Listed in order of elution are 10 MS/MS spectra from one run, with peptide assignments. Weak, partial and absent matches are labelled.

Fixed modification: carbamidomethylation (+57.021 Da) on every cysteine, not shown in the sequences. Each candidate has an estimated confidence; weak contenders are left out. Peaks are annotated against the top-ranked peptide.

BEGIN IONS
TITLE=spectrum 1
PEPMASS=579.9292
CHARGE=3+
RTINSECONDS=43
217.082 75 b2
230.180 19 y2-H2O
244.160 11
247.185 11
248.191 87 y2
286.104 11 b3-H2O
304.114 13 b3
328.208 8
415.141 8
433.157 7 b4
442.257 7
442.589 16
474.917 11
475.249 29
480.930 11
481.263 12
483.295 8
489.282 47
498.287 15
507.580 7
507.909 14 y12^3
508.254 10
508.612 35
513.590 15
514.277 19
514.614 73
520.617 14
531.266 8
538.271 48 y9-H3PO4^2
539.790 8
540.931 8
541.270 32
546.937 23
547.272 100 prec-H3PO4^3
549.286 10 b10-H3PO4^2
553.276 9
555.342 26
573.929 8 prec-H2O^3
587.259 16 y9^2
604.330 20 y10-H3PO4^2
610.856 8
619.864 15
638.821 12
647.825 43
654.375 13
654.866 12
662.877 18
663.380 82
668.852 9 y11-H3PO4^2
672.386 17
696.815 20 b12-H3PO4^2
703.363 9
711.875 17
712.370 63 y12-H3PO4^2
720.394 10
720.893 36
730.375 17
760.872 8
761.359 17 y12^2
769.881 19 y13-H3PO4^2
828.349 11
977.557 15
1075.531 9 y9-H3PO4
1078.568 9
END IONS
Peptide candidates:
- TDSEK[Label:2H(4)]PFR[Label:13C(6)]GS[Phospho]QS[Phospho]PK[Label:2H(4)], probability 90%

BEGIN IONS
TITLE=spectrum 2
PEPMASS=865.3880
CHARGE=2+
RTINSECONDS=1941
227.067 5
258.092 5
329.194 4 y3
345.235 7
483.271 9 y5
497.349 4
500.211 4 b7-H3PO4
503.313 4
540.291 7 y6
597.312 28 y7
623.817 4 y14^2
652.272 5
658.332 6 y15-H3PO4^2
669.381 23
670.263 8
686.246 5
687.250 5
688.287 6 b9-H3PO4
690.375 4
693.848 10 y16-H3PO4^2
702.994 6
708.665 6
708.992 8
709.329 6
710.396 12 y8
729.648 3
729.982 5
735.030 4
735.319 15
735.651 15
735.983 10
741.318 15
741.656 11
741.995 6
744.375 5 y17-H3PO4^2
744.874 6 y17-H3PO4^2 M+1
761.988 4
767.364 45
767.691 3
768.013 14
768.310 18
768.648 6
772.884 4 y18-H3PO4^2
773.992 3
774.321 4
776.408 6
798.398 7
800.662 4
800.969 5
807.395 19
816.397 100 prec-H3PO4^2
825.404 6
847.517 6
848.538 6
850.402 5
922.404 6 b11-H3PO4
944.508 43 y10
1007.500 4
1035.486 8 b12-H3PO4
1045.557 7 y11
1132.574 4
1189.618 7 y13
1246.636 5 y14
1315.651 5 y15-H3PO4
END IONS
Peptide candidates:
- SGTAS[Phospho]GGSTPHLGGPGPGR, probability 99%

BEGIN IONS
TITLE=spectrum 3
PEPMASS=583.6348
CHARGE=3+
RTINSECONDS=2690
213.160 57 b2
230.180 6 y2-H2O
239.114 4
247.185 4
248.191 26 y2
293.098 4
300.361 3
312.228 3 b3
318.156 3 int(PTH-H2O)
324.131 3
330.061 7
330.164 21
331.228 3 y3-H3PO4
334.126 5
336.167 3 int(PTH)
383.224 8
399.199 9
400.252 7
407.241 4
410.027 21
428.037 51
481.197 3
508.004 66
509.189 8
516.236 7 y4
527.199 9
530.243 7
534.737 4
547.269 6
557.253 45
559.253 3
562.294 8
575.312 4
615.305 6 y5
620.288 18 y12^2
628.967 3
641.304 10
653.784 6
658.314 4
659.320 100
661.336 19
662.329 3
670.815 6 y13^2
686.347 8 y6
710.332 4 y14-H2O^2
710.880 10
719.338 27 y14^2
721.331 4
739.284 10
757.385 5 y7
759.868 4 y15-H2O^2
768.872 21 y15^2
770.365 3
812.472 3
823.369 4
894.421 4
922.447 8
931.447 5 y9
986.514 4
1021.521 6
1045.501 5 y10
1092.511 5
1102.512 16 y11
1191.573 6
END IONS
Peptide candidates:
- LVVPTHGNSSAAVST[Phospho]PK[Label:2H(4)], probability 70%
- LVVPTHGNSSAAVS[Phospho]TPK[Label:2H(4)], probability 30%

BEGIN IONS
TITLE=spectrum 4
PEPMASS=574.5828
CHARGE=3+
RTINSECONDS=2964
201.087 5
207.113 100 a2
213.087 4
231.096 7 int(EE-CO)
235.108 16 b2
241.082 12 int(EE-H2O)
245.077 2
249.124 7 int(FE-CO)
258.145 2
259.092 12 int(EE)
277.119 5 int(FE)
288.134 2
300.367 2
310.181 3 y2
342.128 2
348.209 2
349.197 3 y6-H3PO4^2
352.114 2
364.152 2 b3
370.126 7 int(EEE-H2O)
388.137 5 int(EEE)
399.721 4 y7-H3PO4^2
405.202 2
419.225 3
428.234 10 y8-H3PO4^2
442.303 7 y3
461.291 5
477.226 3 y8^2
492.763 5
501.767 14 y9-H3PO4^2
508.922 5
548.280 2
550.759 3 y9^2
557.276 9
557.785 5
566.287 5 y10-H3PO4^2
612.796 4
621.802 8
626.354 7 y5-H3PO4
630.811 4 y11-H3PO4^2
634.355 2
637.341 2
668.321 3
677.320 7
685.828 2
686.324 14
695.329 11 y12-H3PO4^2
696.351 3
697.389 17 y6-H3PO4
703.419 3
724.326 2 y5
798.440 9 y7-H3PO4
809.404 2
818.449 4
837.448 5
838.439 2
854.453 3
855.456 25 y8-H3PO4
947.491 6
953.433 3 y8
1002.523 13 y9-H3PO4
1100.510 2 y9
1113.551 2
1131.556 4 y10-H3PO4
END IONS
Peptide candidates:
- SFEEEFGTAS[Phospho]DK[Label:2H(4)]ER[Label:13C(6)], probability 99%

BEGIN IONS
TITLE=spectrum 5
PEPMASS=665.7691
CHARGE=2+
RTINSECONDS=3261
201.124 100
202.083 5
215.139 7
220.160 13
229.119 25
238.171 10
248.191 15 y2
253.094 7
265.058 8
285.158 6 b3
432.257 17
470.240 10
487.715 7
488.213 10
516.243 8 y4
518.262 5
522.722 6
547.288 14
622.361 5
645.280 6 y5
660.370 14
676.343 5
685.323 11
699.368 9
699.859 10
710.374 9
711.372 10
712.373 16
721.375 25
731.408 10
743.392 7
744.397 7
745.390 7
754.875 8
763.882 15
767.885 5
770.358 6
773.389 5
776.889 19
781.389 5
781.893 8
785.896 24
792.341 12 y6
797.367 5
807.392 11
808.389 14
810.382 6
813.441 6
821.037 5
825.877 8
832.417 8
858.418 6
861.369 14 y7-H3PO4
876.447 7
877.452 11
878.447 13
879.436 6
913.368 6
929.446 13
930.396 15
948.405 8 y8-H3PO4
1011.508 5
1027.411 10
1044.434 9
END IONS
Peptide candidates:
- GLNSS[Phospho]FETS[Phospho]PK[Label:2H(4)], probability 70%
- GLNS[Phospho]SFETS[Phospho]PK[Label:2H(4)], probability 10%
- GLNSS[Phospho]FET[Phospho]SPK[Label:2H(4)], probability 5%

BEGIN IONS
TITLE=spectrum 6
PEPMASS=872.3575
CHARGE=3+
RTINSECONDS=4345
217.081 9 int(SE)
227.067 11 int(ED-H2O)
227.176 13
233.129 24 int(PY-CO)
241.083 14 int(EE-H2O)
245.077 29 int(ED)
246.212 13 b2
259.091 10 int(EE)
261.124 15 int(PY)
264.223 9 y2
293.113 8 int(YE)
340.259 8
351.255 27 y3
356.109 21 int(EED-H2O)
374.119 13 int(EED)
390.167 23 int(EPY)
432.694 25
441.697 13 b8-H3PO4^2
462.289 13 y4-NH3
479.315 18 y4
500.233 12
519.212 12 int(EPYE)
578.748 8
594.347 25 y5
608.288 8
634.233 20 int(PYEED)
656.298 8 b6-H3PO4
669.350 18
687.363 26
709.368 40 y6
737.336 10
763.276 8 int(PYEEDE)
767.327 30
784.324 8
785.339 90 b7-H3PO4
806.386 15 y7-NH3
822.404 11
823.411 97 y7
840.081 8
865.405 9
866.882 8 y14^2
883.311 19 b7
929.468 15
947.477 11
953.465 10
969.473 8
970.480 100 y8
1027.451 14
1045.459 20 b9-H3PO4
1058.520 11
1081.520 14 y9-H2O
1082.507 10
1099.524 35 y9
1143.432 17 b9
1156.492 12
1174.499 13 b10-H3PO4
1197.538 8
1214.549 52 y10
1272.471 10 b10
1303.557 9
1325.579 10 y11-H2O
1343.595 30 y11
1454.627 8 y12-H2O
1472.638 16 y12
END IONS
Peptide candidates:
- K[Label:2H(4)]LSS[Phospho]S[Phospho]SEPYEEDEFNDDQSIK[Label:2H(4)], probability 20%
- K[Label:2H(4)]LS[Phospho]S[Phospho]SSEPYEEDEFNDDQSIK[Label:2H(4)], probability 20%
- K[Label:2H(4)]LS[Phospho]SS[Phospho]SEPYEEDEFNDDQSIK[Label:2H(4)], probability 20%
- K[Label:2H(4)]LSS[Phospho]SS[Phospho]EPYEEDEFNDDQSIK[Label:2H(4)], probability 15%

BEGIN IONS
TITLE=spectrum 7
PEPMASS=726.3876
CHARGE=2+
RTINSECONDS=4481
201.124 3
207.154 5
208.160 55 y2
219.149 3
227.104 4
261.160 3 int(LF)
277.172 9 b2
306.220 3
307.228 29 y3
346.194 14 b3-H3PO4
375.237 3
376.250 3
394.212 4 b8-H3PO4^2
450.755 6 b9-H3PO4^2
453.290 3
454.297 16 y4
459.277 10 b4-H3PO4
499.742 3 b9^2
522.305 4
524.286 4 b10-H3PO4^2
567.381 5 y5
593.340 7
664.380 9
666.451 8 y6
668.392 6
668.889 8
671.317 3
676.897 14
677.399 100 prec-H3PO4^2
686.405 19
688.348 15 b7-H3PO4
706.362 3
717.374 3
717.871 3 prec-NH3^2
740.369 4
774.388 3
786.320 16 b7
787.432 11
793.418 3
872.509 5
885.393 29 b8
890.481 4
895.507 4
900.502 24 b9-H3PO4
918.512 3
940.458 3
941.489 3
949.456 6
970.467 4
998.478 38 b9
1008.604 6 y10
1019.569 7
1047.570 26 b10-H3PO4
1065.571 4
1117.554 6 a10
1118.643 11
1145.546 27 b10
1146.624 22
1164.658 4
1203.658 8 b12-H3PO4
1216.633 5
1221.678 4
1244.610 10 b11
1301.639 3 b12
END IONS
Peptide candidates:
- R[Label:13C(6)]NS[Phospho]LGGDVLFVGK[Label:2H(4)], probability 99%

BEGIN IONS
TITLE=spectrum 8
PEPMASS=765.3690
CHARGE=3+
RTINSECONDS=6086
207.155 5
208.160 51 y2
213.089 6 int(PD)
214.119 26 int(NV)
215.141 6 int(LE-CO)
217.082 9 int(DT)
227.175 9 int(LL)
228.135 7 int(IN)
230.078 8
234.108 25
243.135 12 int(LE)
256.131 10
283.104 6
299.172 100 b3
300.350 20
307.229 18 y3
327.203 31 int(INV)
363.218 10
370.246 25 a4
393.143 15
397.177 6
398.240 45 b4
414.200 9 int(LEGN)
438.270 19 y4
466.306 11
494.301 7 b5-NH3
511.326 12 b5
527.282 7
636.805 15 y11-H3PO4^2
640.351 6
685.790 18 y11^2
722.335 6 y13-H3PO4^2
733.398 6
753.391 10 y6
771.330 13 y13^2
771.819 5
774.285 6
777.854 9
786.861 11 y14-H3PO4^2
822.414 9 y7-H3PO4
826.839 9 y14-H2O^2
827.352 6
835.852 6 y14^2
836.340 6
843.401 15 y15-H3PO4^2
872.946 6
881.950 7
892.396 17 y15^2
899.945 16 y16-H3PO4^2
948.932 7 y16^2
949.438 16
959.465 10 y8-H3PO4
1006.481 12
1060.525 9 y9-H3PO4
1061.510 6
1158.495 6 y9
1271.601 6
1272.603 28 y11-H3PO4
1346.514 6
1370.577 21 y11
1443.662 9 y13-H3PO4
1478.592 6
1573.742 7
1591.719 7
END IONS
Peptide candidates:
- AINVLLEGNPDTHS[Phospho]WEMVGK[Label:2H(4)], probability 95%

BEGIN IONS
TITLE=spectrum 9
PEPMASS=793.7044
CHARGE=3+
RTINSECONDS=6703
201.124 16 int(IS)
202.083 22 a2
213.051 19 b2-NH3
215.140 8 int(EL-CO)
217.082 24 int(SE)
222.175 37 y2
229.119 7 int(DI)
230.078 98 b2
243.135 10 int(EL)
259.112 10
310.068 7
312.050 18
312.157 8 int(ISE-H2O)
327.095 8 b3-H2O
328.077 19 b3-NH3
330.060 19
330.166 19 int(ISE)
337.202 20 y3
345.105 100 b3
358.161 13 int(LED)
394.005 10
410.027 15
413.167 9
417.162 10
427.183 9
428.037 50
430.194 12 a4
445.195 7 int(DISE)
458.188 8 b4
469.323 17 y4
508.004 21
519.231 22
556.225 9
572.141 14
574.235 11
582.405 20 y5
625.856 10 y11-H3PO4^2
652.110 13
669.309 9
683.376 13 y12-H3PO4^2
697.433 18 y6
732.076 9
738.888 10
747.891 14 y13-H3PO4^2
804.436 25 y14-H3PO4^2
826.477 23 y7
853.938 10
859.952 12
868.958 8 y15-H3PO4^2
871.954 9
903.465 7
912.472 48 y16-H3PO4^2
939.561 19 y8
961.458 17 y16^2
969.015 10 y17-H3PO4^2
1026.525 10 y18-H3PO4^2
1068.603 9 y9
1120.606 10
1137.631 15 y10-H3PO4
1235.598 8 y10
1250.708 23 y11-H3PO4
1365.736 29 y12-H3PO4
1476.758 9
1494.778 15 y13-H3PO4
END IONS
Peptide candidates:
- NDDISELEDLS[Phospho]ELEDLK[Label:2H(4)]DAK[Label:2H(4)], probability 99%

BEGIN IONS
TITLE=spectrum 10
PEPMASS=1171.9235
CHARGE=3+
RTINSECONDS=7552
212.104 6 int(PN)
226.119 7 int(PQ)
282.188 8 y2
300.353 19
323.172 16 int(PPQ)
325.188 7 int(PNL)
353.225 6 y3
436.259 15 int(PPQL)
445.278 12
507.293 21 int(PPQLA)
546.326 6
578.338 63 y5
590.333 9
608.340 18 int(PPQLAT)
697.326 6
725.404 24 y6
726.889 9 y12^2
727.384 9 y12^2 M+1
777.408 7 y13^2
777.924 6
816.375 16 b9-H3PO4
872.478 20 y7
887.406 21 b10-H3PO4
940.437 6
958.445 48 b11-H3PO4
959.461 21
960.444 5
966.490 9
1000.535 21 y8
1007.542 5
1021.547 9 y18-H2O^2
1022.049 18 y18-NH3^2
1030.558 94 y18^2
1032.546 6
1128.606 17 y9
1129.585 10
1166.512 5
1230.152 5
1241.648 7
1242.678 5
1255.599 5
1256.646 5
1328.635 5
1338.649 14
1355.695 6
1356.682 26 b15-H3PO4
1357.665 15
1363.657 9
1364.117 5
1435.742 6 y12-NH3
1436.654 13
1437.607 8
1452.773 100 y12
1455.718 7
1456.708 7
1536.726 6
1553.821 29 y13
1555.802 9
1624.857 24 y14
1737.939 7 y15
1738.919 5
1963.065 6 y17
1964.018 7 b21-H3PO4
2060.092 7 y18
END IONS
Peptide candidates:
- GYGMAS[Phospho]PGLAAPSLTPPQLATPNLQQFFPQATR[Label:13C(6)], probability 98%

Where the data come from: Species of origin: Homo sapiens. The study asks why CD22BBz CAR T-cells respond poorly to antigen-low leukemia, using SILAC phosphoproteomics. CD22BBz CAR Jurkat cells were co-incubated for 15 minutes with NALM6 cells expressing wild-type or low CD22. Heavy and light CAR-Jurkat cells were mixed per replicate, with label-flip in two of four replicates. The peptides come from proteins digested with trypsin. The measurements used Q Exactive HF-X as the mass spectrometer and HCD for fragmentation.